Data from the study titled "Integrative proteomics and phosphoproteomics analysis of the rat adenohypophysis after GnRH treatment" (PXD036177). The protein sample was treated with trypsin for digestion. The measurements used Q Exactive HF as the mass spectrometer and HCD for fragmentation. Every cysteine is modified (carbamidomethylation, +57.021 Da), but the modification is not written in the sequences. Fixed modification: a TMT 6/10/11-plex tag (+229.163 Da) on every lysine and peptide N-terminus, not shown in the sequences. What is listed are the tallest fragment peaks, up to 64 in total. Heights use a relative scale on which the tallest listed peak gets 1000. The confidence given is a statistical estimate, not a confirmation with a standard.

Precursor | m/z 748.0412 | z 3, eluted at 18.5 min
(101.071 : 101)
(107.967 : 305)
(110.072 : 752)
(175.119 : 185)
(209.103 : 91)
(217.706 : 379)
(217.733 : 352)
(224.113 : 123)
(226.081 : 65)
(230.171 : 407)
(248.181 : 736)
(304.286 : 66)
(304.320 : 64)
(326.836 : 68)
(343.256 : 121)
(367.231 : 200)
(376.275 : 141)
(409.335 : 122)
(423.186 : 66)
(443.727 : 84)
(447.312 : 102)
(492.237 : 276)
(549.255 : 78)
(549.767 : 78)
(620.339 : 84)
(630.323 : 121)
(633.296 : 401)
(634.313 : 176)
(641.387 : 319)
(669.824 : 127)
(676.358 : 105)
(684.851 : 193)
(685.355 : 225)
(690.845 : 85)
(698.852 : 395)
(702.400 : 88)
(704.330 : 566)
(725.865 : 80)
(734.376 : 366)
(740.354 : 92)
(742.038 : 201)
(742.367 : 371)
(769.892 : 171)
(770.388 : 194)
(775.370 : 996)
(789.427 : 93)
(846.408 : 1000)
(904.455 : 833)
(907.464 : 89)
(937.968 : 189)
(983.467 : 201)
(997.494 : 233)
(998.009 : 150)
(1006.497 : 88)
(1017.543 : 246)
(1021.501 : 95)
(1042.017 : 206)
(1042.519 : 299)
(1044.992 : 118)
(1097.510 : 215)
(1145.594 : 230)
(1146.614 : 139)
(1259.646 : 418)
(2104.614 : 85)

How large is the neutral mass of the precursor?
The neutral mass is 2241.102 Da, from (m/z − 1.00728) × 3.

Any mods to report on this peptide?
None.

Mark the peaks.
175.12 (y1 +R); 633.30 (y6); 704.33 (y7 +A); 775.37 (y8 +A); 846.41 (y9 +A); 983.47 (y10 +H); 492.24 (y10++); 1097.51 (y11 +N); 549.26 (y11++); 669.82 (y13++ +LQ); 343.26 (b1 +L); 702.40 (b6); 789.43 (b7 +S); 904.46 (b8 +D); 1017.54 (b9 +L); 1145.59 (b10 +Q); 1259.65 (b11 +N); 698.85 (b12++ +H); 734.38 (b13++ +A); 769.89 (b14++ +A); 725.87 (b13-NH3++); 742.04 (parent-H2O+++); 742.37 (parent-NH3+++); 209.10 (internal HA); 101.07 (imm. Q); 110.07 (imm. H); 230.17 (intact tag); 770.39 (b14++ isotope)

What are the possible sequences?
LSGASGSDLQNHAAAGSGQER
Reliability: very high
Not ruled out: none close

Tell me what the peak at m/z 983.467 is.
That's y10 at m/z 983.467, in other words the last 10 residues (HAAAGSGQER), charge 1+.

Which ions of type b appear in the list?
b1, b6, b7, b8, b9, b10, b11, b12, b13 and b14.

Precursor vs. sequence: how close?
The theoretical value, m/z 748.0385, yields a relative error of +3.6 ppm.